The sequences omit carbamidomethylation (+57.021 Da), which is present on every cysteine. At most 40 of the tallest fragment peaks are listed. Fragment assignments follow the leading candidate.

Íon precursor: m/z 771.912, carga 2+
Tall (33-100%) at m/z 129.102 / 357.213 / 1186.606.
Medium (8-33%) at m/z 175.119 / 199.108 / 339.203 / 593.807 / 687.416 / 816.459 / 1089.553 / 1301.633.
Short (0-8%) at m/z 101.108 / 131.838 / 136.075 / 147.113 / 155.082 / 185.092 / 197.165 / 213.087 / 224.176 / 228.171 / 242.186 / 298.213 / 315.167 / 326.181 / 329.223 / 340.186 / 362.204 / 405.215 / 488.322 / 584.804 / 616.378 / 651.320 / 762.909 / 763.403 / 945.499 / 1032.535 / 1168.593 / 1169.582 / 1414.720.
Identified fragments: y11 1186.606, b3 357.213, y11 2+ 593.807, y12 1301.633, y1 175.119, y10 1089.553, y7 816.459, y6 687.416, b3-H2O 339.203, y9 1032.535, y8 945.499, b2 242.186, b3-NH3 340.186, y13 1414.720, precursor-NH3 2+ 763.403, y12 2+ 651.320, b2-H2O 224.176, a3 329.223, a1 101.108, y4 488.322, precursor-H2O 2+ 762.909, y11-NH3 1169.582, y11-H2O 1168.593, y11-H2O 2+ 584.804, int. DP 213.087, int. PG 155.082, int. DP-CO 185.092, y5 616.378
ID: KLDPGSEEAQTLVR
Estimated confidence: firm, 99%
Other candidates: none
Mods: none
Elemental formula: C65H111N19O24
Monoisotopic mass: 1541.8049 Da
Intensity explained: 79%
Stretches of unproven order: T11-V13

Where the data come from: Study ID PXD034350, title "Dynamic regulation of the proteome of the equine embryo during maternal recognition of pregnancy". In terms of species, the sample is from Equus caballus. The sample: material: embryo (conceptus). The protease used was trypsin. How were the spectra acquired? On Q Exactive HF, using HCD.